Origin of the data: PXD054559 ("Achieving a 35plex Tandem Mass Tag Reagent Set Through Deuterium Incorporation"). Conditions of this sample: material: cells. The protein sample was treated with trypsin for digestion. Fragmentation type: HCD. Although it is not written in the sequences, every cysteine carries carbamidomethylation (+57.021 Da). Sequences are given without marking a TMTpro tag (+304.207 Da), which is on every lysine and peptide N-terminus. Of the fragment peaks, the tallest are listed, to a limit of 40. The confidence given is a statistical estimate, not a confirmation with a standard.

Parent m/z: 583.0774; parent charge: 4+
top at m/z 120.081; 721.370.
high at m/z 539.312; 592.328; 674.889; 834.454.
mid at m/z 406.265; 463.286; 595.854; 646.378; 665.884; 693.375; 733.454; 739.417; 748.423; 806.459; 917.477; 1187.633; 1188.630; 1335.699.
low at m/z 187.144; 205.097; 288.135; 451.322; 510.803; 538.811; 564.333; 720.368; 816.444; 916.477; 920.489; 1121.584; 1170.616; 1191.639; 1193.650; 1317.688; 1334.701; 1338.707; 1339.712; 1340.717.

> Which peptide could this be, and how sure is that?
TGEEIFGTIGMRPNAK [99%]

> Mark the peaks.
{"120.081": "imm F", "205.097": "internal FG", "406.265": "b_1", "451.322": "y_1", "463.286": "b_2", "510.803": "y_6²⁺", "539.312": "y_7²⁺", "564.333": "a_3", "592.328": "b_3", "595.854": "y_8²⁺", "646.378": "y_9²⁺", "665.884": "y_10-H2O²⁺", "674.889": "y_10²⁺", "693.375": "a_4", "721.370": "b_4", "733.454": "y_4", "739.417": "y_11-H2O²⁺", "748.423": "y_11²⁺", "806.459": "a_5", "816.444": "b_5-H2O", "834.454": "b_5", "1121.584": "b_8-H2O"}

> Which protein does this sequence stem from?
Protein arginine N-methyltransferase 1 (PRMT1, Q99873), residues 327 to 342.

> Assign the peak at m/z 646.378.
Ion y_9²⁺ is the peak at m/z 646.378: the last 9 residues (TIGMRPNAK), charge 2+.

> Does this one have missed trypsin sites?
None were missed.

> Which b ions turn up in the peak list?
b1, b2, b3, b4 and b5.